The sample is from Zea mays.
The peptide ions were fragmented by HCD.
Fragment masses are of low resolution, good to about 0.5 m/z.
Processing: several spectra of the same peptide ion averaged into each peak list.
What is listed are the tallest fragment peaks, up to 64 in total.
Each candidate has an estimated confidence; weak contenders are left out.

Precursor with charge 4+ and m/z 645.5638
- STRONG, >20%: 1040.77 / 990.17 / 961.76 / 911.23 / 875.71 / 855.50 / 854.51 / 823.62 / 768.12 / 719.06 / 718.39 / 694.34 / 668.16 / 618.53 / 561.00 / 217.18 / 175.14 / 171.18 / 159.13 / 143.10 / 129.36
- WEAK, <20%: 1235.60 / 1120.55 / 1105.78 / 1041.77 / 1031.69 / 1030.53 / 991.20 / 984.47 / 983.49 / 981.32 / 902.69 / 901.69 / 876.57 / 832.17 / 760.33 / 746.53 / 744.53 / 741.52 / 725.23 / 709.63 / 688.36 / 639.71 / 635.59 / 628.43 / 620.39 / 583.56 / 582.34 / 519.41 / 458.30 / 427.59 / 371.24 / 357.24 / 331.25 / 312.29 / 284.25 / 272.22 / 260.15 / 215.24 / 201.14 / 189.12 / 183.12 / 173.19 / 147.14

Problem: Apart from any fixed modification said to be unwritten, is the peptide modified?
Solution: Negative.

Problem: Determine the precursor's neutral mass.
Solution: Neutral mass = 4 × (m/z − 1.00728) = 2578.226 Da.

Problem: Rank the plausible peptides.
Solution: AVLSETGTASQVTVDHEPHTTNER
Confidence: high, 99%

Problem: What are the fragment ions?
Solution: y7+ at 854.51, a2+ at 143.10, y15++ at 875.71, y13++ at 768.12, b2+ at 171.18, y18++ at 990.17, y12++ at 718.39, y16++ at 911.23, y19++ at 1040.77, y7+ M+1 at 855.50, y1+ at 175.14, y9++ at 561.00, y10++ at 618.53, y17++ at 961.76, y19+++ at 694.34, y9+ at 1120.55, b8-H2O+ at 741.52, y5+ at 620.39, y14++ at 832.17, y8+ at 983.49, y10+ at 1235.60, b4+ at 371.24, y4+ at 519.41, y8+ M+1 at 984.47, y4++ at 260.15, b3+ at 284.25

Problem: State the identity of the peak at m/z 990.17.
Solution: m/z 990.17 = y18++; the last 18 residues (GTASQVTVDHEPHTTNER), charge 2+.

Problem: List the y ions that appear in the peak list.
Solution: y1, y4, y5, y7, y8, y9, y10, y12, y13, y14, y15, y16, y17, y18 and y19.

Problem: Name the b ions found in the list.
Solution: b2, b3 and b4.